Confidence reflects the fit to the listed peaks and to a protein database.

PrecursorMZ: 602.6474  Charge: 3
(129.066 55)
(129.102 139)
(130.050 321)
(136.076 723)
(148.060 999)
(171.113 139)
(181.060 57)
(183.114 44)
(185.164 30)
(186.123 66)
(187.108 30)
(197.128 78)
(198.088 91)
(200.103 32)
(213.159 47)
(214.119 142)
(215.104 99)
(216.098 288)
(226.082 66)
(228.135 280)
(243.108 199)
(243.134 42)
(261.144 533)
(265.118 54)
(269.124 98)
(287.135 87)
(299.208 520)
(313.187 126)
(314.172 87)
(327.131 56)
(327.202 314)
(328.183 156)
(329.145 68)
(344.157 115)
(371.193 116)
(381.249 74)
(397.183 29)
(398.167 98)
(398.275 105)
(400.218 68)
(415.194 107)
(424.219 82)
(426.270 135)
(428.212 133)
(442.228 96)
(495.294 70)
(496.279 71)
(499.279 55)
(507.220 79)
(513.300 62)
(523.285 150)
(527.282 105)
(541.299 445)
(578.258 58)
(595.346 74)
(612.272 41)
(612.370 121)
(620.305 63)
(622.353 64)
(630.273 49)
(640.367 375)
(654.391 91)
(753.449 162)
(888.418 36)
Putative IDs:
1) LGGVVDVLYTNQASQLE: 99%
Molecular formula: C79H128N20O28
Calculated mass: 1804.9207 Da
Precursor mass error: -0.2 ppm
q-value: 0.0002
Species: Verticillium dahliae
Precursor neutral mass: 1804.920 Da
Order taken from the database: L1-G2, Y9-Q15
Peak identities: {"y1": 148.060, "Imm-Y": 136.076, "y2": 261.144, "a4": 299.208, "b6": 541.299, "b7": 640.367, "y1-H2O": 130.050, "b4": 327.202, "TN internal": 216.098, "b3": 228.135, "NQ internal": 243.108, "b8": 753.449, "b6-H2O": 523.285, "GGV internal": 214.119, "b2": 171.113, "b5": 426.270, "GGVV internal": 313.187, "a7": 612.370, "y3-H2O": 371.193, "TNQ internal": 344.157, "TNQA internal": 415.194, "a5": 398.275, "VD internal": 215.104, "QAS-H2O internal": 269.124, "TN-H2O internal": 198.088, "QAS internal": 287.135, "VVD internal": 314.172, "YTNQ internal": 507.220, "ASQL internal": 400.218, "b7-H2O": 622.353, "a6": 513.300, "YT internal": 265.118, "VL internal": 213.159, "y2-H2O": 243.134, "QA internal": 200.103, "VL-CO internal": 185.164, "VD-CO internal": 187.108}

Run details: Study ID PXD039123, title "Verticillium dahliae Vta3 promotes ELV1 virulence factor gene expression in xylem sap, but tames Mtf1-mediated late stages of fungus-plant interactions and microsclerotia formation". The analysed material came from Verticillium dahliae JR2. Protease for the digest: trypsin. The mass spectrometer used for acquisition was Q Exactive HF. Peaks come from MaxQuant's processed lists, in which most multiply charged fragments are given as 1+.